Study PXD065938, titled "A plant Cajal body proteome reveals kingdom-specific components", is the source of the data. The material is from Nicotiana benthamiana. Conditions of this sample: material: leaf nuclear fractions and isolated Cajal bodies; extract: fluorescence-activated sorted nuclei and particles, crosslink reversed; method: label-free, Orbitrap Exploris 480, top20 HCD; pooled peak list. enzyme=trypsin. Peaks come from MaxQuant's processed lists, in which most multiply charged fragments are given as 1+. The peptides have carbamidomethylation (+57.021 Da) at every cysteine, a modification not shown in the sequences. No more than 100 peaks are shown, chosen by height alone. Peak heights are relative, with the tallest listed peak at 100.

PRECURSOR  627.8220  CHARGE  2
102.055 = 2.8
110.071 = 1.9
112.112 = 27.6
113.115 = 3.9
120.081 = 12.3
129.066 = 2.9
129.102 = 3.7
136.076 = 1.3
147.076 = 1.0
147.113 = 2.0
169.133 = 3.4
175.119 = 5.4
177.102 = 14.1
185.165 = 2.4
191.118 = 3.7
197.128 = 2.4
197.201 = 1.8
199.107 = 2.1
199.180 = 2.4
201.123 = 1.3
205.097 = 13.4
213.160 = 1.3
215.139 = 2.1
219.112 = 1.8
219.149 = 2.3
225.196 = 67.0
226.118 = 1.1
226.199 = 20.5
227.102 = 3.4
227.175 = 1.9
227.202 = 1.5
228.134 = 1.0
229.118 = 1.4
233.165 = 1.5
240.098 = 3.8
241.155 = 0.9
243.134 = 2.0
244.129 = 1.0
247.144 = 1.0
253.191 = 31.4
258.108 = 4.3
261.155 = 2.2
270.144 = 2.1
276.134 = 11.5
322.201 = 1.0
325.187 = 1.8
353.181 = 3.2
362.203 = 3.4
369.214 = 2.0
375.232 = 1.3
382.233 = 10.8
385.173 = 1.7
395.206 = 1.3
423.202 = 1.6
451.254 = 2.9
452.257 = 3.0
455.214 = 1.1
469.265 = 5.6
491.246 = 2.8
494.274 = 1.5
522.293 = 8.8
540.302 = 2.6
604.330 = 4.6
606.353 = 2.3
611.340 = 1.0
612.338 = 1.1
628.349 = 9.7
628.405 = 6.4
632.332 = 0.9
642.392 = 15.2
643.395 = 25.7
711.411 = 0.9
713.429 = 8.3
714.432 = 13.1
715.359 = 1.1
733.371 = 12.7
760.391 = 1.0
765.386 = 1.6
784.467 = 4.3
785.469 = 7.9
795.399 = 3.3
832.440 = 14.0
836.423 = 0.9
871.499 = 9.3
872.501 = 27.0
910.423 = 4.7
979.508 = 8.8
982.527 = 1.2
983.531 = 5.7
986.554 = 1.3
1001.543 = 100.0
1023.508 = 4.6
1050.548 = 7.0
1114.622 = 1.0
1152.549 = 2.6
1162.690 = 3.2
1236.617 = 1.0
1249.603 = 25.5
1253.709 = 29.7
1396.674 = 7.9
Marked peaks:
mz,ion
177.102,a2
832.440,y7
205.097,b2
733.371,y6
120.081,imm. F
276.134,b3
979.508,y8
1050.548,y9
604.330,y5
129.102,y1-18
362.203,y3
491.246,y4
102.055,imm. E
261.155,y2
147.113,y1
423.202,b4
395.206,a4
715.359,y6-18
244.129,y2-17
Peptide candidates:
- GFAFVELETNK [99%]
Chemical formula: C58H87N13O18 | Theoretical neutral mass: 1253.6292 Da | Intensity explained: 17% | Bonds covered: 9 of 10 | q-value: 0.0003 | Residues whose order the peaks leave open: G1-F2